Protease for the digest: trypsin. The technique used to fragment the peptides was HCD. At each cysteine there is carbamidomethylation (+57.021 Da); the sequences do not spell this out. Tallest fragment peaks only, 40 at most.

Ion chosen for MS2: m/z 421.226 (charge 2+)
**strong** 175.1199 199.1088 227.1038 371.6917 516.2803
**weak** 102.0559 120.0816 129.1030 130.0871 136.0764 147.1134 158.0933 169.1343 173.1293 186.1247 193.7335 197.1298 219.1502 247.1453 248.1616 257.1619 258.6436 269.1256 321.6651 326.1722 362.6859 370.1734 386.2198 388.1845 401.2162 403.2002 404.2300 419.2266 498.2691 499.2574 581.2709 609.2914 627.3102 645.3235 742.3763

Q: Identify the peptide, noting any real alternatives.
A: VPQ[+0.9840]PGNTK
Chance of being right: 99%

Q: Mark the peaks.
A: {"y1": 147.1134, "y2": 248.1616, "y4": 419.2266, "y5": 516.2803, "y5^2+": 258.6436, "y6": 645.3235, "y7": 742.3763, "y7^2+": 371.6917, "b2": 197.1298, "b3": 326.1722, "y1-H2O": 129.1030, "y1-NH3": 130.0871, "y4-H2O": 401.2162, "y5-H2O": 498.2691, "y5-NH3": 499.2574, "y6-H2O": 627.3102, "y7-H2O^2+": 362.6859, "a2": 169.1343, "PQ[+0.9840]-CO internal": 199.1088, "PQ[+0.9840] internal": 227.1038, "PGN internal": 269.1256, "PGNT internal": 370.1734}

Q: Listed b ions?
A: b2 and b3.

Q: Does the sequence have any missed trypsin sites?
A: None.

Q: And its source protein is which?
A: Small proline-rich protein 3 (SPRR3, Q9UBC9), residues 45 to 52.

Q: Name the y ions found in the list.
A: y1, y2, y4, y5, y6 and y7.